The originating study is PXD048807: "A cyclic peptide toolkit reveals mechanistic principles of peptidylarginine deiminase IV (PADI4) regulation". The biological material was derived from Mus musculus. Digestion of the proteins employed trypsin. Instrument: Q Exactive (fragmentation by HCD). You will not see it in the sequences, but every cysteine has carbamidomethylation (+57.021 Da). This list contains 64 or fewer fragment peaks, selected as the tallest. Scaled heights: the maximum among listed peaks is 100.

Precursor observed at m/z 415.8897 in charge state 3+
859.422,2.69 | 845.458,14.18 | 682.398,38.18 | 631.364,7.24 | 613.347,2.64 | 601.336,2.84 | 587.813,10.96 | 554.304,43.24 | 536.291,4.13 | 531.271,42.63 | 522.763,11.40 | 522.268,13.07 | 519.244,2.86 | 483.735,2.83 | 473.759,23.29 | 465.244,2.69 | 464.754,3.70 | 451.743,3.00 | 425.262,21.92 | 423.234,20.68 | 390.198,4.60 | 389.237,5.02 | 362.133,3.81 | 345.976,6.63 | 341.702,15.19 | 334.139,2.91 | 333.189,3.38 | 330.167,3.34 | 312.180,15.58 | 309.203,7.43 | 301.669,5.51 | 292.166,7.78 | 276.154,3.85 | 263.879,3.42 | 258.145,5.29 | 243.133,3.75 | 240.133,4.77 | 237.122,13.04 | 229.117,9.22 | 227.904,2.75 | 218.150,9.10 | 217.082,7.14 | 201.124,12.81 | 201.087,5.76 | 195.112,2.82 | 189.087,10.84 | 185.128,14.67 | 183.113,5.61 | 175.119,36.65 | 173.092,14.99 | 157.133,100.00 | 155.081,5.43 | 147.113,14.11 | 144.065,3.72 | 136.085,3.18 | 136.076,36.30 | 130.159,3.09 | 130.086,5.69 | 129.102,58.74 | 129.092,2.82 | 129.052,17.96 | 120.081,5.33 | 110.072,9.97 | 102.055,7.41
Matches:
#1 ALDTYKEIHR (0.99)
Mods: none
Chemical formula: C55H88N16O17
Precursor mass error: -3.3 ppm
Share of listed intensity explained: 70%
Protein: Intraflagellar transport protein 88 homolog (Ift88, Q61371)
Location: 673-682
Taxon: Mus musculus
Observed mass: 1244.647 Da
Order not shown by the fragments: none
Assignments:
imm E 102.055
imm H 110.072
imm Y 136.076
a2 157.133
y1 175.119
b2 185.128
int(DT-CO) 189.087
int(LD-CO) 201.124
int(DT) 217.082
int(LD) 229.117
int(KE-H2O) 240.133
int(EI) 243.133
int(KE) 258.145
int(YK) 292.166
y2 312.180
int(LDT) 330.167
y5-NH3 2+ 333.189
y5 2+ 341.702
y6 2+ 423.234
y3 425.262
y7-H2O 2+ 464.754
y7-NH3 2+ 465.244
y7 2+ 473.759
y8-H2O 2+ 522.268
y8-NH3 2+ 522.763
y8 2+ 531.271
y4-H2O 536.291
y4 554.304
y9 2+ 587.813
y5 682.398
y6 845.458